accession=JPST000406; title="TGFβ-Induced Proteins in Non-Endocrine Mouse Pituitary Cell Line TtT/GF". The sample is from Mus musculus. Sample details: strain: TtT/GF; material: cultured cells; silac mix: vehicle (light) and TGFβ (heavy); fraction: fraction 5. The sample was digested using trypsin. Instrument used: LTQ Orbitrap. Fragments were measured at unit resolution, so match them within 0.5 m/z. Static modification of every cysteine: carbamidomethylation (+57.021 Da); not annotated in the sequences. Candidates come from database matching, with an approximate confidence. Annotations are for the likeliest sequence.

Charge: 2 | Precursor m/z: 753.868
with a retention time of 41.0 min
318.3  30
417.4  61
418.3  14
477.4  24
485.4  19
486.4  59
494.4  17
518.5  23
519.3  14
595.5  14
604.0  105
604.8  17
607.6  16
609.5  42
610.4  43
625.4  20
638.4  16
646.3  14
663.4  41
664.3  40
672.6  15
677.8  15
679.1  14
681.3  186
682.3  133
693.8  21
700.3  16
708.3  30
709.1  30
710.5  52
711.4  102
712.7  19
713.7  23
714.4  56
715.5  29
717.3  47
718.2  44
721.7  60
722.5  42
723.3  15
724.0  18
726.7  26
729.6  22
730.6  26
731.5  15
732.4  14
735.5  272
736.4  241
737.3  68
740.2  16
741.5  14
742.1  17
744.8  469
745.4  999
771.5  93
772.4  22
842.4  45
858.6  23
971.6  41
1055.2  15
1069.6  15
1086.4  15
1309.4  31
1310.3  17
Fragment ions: 318.3 = y2, 417.4 = y3, 714.4 = y6, 771.5 = y7, 842.4 = y8, 971.6 = y9, 486.4 = y9²⁺, 625.4 = y11²⁺, 708.3 = a6, 681.3 = y12-H2O²⁺ or y12-NH3²⁺, 744.8 = parent-H2O²⁺, 418.3 = y3 13C, 715.5 = y6 13C, 772.4 = y7 13C
Interpretation: QEYDEAGPSIVHR[+6.0201]
Assignment confidence: 99%
Other possibilities: none
Modifications: a heavy SILAC label on R13 | Explained intensity: 28% | Bond coverage: 7 of 12 | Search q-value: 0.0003 | Precursor neutral mass: 1505.721 Da | Residues whose order the peaks leave open: Q1-E2, Y3-D4, P8-I10, H12-R13